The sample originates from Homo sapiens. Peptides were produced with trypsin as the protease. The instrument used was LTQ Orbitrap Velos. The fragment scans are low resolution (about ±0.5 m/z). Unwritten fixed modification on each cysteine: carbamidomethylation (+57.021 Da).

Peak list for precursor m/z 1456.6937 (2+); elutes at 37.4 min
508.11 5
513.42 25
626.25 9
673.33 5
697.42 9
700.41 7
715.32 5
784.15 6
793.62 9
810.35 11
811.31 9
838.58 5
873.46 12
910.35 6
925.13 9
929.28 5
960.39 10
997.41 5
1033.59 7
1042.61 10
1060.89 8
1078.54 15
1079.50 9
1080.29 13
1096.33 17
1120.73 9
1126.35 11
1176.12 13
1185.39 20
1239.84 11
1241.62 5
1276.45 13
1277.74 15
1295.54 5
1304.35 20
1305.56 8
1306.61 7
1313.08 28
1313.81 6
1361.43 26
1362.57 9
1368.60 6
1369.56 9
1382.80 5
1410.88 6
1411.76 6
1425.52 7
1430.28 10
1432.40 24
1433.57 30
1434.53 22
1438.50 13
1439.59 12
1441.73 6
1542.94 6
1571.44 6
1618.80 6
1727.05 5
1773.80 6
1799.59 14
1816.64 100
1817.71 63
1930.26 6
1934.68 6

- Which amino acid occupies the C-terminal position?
  R, arginine.

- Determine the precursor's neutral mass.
  2911.373 Da, i.e. (m/z − 1.00728) × 2.

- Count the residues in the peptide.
  Its length is 30 residues.

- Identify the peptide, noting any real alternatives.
  GTEAGQVGEPGIPTGEAGPSCSSASDKLPR
Match confidence: 99%

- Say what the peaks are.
  y4 513.42, b7-NH3 626.25, y6 715.32, y8 873.46, y9 960.39, y21(2+) 1042.61, b12 1096.33, y23-H2O(2+) 1126.35, y24-H2O(2+) or b13-NH3 1176.12, y24(2+) 1185.39, b14-H2O 1276.45, y26(2+) 1277.74, y12 1304.35, y27(2+) 1313.08, y13 1361.43, y13 isotope 1362.57, y28-H2O(2+) 1368.60, b29(2+) 1369.56, y14 1432.40, y16 1618.80, y18-NH3 1799.59, y18 1816.64, y18 isotope 1817.71, b21-H2O 1934.68

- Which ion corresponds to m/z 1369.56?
  m/z 1369.56 is assigned as b29(2+), that is, the first 29 residues (GTEAGQVGEPGIPTGEAGPSCSSASDKLP), charge 2+.

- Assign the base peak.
  Ion: y18. m/z: 1816.64. Corresponds to the last 18 residues (PTGEAGPSCSSASDKLPR), charge 1+.

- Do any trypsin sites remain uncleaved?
  Yes, 1; the enzyme did not cut after K27.